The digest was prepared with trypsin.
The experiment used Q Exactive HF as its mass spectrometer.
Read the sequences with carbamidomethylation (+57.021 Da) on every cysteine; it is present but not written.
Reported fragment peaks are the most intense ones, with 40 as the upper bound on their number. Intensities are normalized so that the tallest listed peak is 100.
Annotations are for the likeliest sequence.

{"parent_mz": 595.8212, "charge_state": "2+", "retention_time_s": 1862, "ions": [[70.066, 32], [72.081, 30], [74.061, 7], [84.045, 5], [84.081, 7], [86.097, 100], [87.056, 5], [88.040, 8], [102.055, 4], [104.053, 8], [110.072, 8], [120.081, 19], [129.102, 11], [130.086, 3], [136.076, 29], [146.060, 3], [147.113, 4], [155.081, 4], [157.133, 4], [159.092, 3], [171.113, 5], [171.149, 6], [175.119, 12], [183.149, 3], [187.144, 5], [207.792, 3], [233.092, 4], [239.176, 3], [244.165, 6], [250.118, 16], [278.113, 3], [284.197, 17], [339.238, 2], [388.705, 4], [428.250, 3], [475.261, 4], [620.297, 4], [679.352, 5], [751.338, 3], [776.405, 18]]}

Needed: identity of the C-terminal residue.
Arginine [R].

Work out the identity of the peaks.
175.119 is y1 | 475.261 is y5 | 679.352 is y7 | 776.405 is y8 | 388.705 is y8++ | 171.113 is b2 | 284.197 is b3 | 155.081 is internal PG | 70.066 is imm P | 72.081 is imm V | 86.097 is imm L/I | 104.053 is imm M | 120.081 is imm F

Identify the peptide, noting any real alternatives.
LGIMPGFGGSVR
ID confidence: 0.99
Runners-up: n/a

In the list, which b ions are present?
b2 and b3.

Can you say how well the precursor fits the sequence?
We calculate m/z 595.8212, so the error is +0.1 ppm.

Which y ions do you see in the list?
y1, y5, y7 and y8.